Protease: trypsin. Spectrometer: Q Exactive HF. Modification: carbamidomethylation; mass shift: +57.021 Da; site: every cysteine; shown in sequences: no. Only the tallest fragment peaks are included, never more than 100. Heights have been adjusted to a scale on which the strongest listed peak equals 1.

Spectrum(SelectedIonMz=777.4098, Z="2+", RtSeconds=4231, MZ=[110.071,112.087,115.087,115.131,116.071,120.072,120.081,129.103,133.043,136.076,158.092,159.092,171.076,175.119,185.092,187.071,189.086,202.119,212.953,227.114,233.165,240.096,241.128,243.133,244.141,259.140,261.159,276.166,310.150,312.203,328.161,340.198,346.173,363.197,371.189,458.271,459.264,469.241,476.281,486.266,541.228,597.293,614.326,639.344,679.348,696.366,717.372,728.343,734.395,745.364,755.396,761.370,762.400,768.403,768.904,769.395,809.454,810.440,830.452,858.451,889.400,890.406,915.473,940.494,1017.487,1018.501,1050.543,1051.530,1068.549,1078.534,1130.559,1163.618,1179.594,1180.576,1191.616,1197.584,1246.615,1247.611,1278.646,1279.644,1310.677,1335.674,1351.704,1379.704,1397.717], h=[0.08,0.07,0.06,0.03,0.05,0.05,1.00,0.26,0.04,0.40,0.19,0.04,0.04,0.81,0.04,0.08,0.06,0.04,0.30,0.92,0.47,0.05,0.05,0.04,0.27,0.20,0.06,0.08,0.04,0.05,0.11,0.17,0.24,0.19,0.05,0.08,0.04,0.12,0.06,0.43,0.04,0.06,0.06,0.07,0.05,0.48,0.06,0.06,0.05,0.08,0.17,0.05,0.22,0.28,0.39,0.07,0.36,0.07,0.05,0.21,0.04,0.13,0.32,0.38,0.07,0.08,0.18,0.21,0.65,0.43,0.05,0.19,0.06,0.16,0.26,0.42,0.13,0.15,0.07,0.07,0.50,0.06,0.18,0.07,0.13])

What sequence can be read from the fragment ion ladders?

The uncharged mass of the precursor at m/z 777.4098 (2+) is 1552.805 Da.

y series | from C-terminus | start H2O + H+ (19.018):
y1 175.119: +156.101 = R
y2 276.166: +101.047 = T
y3 363.197: +87.031 = S
y4 476.281: +113.084 = L/I
y5 639.344: +163.063 = Y
y6 696.366: +57.022 = G
y7 809.454: +113.088 = L/I
y8 940.494: +131.040 = M
y9 1068.549: +128.055 = Q
y10 1197.584: +129.035 = E
y11 1310.677: +113.093 = L/I
From the final y ion to the full peptide (MH+): 243.14 = possibly D + K, or R + S

From a start of one proton (1.007), the b ions read from the N-terminal end:
b2 244.141: +243.134 = possibly D + K, or R + S
b4 486.266: +242.125 = possibly E + L/I, or K + N
b5 614.326: +128.060 = Q
b6 745.364: +131.038 = M
b7 858.451: +113.087 = L/I
b8 915.473: +57.022 = G
b9 1078.534: +163.061 = Y
b10 1191.616: +113.082 = L/I
b11 1278.646: +87.030 = S
b12 1379.704: +101.058 = T
What is left from the last b ion to MH+ less water: 156.10 = R

Together the steps give {243.134}LEQMLGYLSTR, with each open stretch written as its mass. Any L could be I.

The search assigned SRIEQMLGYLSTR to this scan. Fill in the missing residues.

The gap of 243.134 is SR, calculated 243.133.
Peptide mass: 1552.803 Da (calculated).

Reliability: 99%
Explained peaks:
mz,ion
112.087,imm(R-NH3)
136.076,imm(Y)
158.092,y1-NH3
171.076,ST-H2O internal
175.119,y1
189.086,ST internal
227.114,b2-NH3
243.133,IE internal
244.141,b2
259.140,y2-NH3
276.166,y2
340.198,b3-NH3
346.173,y3-NH3
363.197,y3
371.189,IEQ internal
458.271,y4-H2O
469.241,b4-NH3
476.281,y4
486.266,b4
597.293,b5-NH3
614.326,b5
639.344,y5
679.348,y6-NH3
696.366,y6
717.372,a6
728.343,b6-NH3
745.364,b6
768.403,parent-H2O 2+
768.904,parent-NH3 2+
809.454,y7
830.452,a7
858.451,b7
915.473,b8
940.494,y8
1050.543,y9-H2O
1051.530,y9-NH3
1068.549,y9
1078.534,b9
1163.618,a10
1179.594,y10-H2O
1180.576,y10-NH3
1191.616,b10
1197.584,y10
1278.646,b11
1279.644,b11 isotope
1310.677,y11
1351.704,a12
1379.704,b12